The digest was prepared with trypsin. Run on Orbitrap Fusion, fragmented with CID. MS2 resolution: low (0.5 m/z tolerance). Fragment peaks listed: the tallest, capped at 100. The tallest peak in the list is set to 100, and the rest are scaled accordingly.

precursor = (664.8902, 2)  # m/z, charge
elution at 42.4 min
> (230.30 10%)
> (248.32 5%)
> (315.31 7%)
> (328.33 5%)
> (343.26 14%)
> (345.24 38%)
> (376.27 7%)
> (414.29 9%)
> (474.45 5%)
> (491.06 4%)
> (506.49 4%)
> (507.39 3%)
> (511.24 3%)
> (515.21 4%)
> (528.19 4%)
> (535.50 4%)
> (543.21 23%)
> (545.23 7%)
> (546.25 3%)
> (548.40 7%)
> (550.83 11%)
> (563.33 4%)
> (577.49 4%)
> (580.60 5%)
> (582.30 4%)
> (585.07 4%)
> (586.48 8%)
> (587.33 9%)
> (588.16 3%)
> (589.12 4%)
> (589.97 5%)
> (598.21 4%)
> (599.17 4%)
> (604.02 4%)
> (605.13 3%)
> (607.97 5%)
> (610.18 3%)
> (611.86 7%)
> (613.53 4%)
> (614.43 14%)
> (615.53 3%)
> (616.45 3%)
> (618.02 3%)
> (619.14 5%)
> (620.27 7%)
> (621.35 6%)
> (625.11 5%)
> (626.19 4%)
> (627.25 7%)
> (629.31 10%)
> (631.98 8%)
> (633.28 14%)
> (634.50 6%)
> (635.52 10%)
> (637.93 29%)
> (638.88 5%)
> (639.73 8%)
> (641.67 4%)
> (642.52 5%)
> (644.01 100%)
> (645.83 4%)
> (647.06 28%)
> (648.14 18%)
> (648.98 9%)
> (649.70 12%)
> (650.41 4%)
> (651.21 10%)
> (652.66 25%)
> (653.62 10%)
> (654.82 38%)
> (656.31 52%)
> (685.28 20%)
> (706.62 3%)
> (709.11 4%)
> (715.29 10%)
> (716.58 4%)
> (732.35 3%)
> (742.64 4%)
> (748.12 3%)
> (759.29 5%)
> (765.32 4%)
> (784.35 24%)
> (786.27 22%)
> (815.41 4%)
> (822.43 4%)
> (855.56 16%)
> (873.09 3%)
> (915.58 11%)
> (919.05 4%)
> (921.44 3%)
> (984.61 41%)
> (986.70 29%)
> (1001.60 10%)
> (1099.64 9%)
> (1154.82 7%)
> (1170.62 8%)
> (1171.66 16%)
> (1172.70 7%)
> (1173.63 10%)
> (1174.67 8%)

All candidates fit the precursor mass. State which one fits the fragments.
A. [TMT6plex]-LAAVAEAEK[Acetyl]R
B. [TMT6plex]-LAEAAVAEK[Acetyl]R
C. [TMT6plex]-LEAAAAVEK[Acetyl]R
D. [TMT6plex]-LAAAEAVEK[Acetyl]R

Candidate B, [TMT6plex]-LAEAAVAEK[Acetyl]R. Totals of matched b and y ions: 12 for A, 18 for B, 14 for C and 12 for D.

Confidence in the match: 0.99
Peak labels:
  644.01 y(5)
  656.31 precursor-H2O 2+
  984.61 b(8)
  345.24 y(2)
  986.70 y(9)
  784.35 b(6)
  543.21 b(3)
  786.27 y(7)
  685.28 b(5)
  855.56 b(7)
  343.26 b(1)
  614.43 b(4)
  915.58 y(8)
  715.29 y(6)
  414.29 b(2)
  545.23 y(4)
  315.31 a(1)
  474.45 y(3)
  615.53 b(4) 13C